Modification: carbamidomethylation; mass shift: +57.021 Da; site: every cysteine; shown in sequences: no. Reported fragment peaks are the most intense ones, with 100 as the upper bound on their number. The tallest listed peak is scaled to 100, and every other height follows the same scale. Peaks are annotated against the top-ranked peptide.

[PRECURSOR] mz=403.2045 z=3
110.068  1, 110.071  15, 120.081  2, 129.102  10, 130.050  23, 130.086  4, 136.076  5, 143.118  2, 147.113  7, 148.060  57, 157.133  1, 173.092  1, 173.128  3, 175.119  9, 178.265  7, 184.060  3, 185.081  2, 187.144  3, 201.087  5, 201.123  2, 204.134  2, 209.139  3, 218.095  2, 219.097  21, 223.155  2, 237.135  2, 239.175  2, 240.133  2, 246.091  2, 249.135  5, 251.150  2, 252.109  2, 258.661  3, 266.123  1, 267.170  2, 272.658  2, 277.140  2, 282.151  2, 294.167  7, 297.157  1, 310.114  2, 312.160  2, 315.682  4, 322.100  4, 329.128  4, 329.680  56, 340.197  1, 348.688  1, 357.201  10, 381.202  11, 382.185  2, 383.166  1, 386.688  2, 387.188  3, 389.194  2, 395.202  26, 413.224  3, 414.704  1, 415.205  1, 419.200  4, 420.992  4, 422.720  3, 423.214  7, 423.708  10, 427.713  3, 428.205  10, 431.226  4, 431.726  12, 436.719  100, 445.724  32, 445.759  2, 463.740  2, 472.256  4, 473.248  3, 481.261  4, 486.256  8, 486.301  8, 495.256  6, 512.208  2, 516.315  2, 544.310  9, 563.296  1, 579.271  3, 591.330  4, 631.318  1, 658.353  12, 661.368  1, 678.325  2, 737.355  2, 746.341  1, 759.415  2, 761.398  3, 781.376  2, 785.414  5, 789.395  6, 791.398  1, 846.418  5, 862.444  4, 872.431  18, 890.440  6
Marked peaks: 148.060 = y1 +E, 219.097 = y2 +A, 294.167 = b2 +HR, 431.226 = b3 +H, 544.310 = b4 +L, 272.658 = b4 2+, 658.353 = b5 +N, 329.680 = b5 2+, 789.395 = b6 +M, 395.202 = b6 2+, 890.440 = b7 +T, 445.724 = b7 2+, 495.256 = b8 2+ +V, 130.050 = y1-H2O, 201.087 = y2-H2O, 277.140 = b2-NH3, 386.688 = b6-NH3 2+, 872.431 = b7-H2O, 436.719 = b7-H2O 2+, 486.256 = b8-H2O 2+, 516.315 = a4, 761.398 = a6, 862.444 = a7, 173.128 = int TV-CO, 201.123 = int TV, 218.095 = int NM-CO, 223.155 = int HL-CO, 246.091 = int NM, 251.150 = int HL, 110.071 = Imm-H
Interpretation: HRHLNMTVAE - 99%
Modified residues: none
Precursor error: -0.9 ppm
Share of listed intensity explained: 64%
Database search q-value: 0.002
Peptide ends: one end was not made by the enzyme
Order not shown by the fragments: H1-R2

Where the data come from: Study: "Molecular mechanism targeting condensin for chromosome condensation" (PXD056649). The biological material was derived from Saccharomyces cerevisiae. The peptides result from digestion with trypsin. Spectra were acquired on Orbitrap Fusion Lumos.